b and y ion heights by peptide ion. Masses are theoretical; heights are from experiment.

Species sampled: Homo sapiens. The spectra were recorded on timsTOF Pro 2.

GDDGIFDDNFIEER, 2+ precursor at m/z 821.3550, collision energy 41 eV
288.083	27	b3
304.162	62	y2
345.104	52	b4
433.204	56	y3
458.188	29	b5
546.288	41	y4
605.257	51	b6
693.357	66	y5
720.284	25	b7
807.400	34	y6
835.310	25	b8
922.427	27	y7
949.353	3	b9
1037.453	30	y8
1184.522	100	y9
1297.606	22	y10
1354.627	16	y11
1469.654	6	y12

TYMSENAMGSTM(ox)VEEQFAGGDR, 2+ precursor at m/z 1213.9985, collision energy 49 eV
404.189	92	y4
612.233	100	b5
750.353	93	y7
879.396	74	y8
928.354	55	b8
1008.438	66	y9
1419.559	33	b13
1630.684	70	y15

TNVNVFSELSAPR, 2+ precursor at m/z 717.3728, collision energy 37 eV
216.098	5	b2
272.172	6	y2
315.166	6	b3
343.209	5	y3
429.209	24	b4
430.241	17	y4
528.278	19	b5
543.325	10	y5
672.367	12	y6
675.346	9	b6
759.400	25	y7
762.378	5	b7
891.421	1	b8
906.468	100	y8
1004.505	4	b9
1005.536	20	y9
1091.537	2	b10
1119.579	11	y10
1162.574	2	b11
1218.648	9	y11
1332.691	3	y12

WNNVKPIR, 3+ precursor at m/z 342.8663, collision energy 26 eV
288.203	15	y2
301.130	15	b2
363.735	19	y6^2
385.256	100	y3
513.351	44	y4
612.419	18	y5
726.462	10	y6

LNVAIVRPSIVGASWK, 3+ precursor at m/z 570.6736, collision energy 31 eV
228.134	87	b2
548.283	39	y5
647.351	48	y6
656.890	100	y12^2
692.409	79	y13^2
741.943	69	y14^2
944.520	43	y9

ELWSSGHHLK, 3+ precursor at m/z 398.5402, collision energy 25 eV
260.197	62	y2
339.688	100	y6^2
383.204	70	y7^2
397.256	34	y3
467.712	91	b8^2
476.243	73	y8^2
516.245	46	b4
534.315	35	y4
591.336	62	y5
660.299	5	b6
678.368	54	y6
765.400	95	y7
951.480	42	y8

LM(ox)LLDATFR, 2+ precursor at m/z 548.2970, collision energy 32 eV
261.127	17	b2
322.187	10	y2
374.211	29	b3
423.235	18	y3
494.272	84	y4
609.299	63	y5
722.383	73	y6
774.407	11	b7
835.467	100	y7
982.503	11	y8

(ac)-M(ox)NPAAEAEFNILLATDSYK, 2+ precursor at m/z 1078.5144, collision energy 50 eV
472.186	75	b4
512.235	100	y4
543.223	38	b5
613.283	86	y5
672.266	9	b6
684.320	54	y6
743.303	16	b7
797.404	53	y7
872.345	51	b8
910.488	77	y8
1023.572	79	y9
1137.615	31	y10
1246.541	51	b11
1284.683	40	y11

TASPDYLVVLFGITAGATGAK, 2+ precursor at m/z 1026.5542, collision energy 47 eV
504.278	23	y6
676.362	7	y8
748.351	76	b7
846.468	100	y10
847.420	58	b8
946.488	56	b9
993.536	37	y11
1059.572	24	b10
1106.620	57	y12
1205.689	33	y13
1304.757	62	y14

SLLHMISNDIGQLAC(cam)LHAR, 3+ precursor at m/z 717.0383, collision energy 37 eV
246.156	65	y2
383.215	36	y3
451.266	54	b4
496.299	94	y4
506.250	73	b9^2
513.269	73	y9^2
562.792	55	b10^2
582.307	43	b5
591.303	66	b11^2
655.332	58	b12^2
656.330	72	y5
695.391	74	b6
711.874	76	b13^2
727.367	100	y6
782.423	60	b7
827.408	16	b15^2
840.451	35	y7
849.924	30	y15^2
918.454	66	y16^2
968.509	60	y8
1011.493	40	b9
1025.531	58	y9
1124.577	35	b10
1181.598	55	b11
1309.657	42	b12

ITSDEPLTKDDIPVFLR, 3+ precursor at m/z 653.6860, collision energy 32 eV
316.200	47	y5^2
435.271	41	y3
534.340	52	y4
602.340	56	y10^2
631.393	73	y5
643.293	20	b6
658.882	45	y11^2
664.833	32	b12^2
707.409	52	y12^2
744.477	31	y6
771.930	52	y13^2
829.443	39	y14^2
859.504	27	y7
872.959	81	y15^2
923.483	100	y16^2
974.531	26	y8
1102.625	40	y9
1203.673	13	y10
1215.574	41	b11
1328.658	37	b12